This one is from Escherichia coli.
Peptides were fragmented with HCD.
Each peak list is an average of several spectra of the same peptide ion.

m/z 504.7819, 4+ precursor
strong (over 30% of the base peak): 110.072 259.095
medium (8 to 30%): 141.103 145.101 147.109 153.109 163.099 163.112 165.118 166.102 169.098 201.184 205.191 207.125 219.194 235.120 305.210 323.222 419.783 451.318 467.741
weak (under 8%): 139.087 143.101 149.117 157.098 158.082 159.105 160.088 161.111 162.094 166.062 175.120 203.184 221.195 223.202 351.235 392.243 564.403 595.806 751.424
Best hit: [+304.2054]-TRPC[+57.0215]N[+0.9840]FHPHLK[+304.2054] (90%)
PTMs: an iTRAQ 8-plex tag on the N-terminus, carbamidomethylation on C4, deamidation on N5 and an iTRAQ 8-plex tag on K11; Elemental formula: C76[13C]14H142N26[15N]2O22S; Calculated mass: 2015.0985 Da; Intensity explained: 30%; Bond coverage: 4 of 10; Organism: Escherichia coli; Order not shown by the fragments: T1-N5, F6-P8
Peak identities: [(451.318, "y1"), (564.403, "y2"), (351.235, "y3²⁺"), (467.741, "b5²⁺"), (110.072, "immonium H"), (305.210, "whole tag")]